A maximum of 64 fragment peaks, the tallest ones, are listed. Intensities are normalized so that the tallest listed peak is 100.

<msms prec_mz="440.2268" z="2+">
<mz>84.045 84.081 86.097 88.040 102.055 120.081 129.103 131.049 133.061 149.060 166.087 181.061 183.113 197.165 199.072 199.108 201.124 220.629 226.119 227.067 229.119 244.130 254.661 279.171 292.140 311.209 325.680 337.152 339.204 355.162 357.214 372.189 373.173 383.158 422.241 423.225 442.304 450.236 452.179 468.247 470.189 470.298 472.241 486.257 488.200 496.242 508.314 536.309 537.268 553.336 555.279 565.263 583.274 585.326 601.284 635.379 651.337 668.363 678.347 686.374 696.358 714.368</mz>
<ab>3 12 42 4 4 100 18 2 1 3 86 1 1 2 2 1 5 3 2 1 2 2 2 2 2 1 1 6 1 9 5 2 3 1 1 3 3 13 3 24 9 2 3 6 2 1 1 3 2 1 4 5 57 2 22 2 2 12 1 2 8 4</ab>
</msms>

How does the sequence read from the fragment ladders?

The precursor ion at m/z 440.2268 carries charge 2+, so its neutral mass is 878.439 Da.

Series: b; read from: N-terminus; start: a proton (1.007):
b2 244.130: +243.123 = a gap, perhaps D + K, or R + S
b3 373.173: +129.043 = E
b4 472.241: +99.068 = V
b5 601.284: +129.043 = E
b6 714.368: +113.084 = L/I
Spacing between the final b ion and MH+ minus water: 147.07 = F

Partial sequence: [243.123]EVELF. L stands for leucine or isoleucine, which have the same mass.

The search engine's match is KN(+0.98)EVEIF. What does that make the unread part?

243.123: KN(+0.98), 243.122 by calculation
Its calculated mass is 878.439 Da, and the precursor gives 878.439.

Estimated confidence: secure
Explained peaks:
- 84.045: immonium E-H2O
- 84.081: immonium K-NH3
- 86.097: immonium L/I
- 102.055: immonium E
- 120.081: immonium F
- 166.087: y1
- 201.124: int(EV-CO)
- 226.119: b2-H2O
- 229.119: int(EV)
- 244.130: b2
- 279.171: y2
- 292.140: b5-H2O++
- 355.162: b3-H2O
- 373.173: b3
- 472.241: b4
- 583.274: b5-H2O
- 601.284: b5
- 686.374: a6
- 696.358: b6-H2O
- 714.368: b6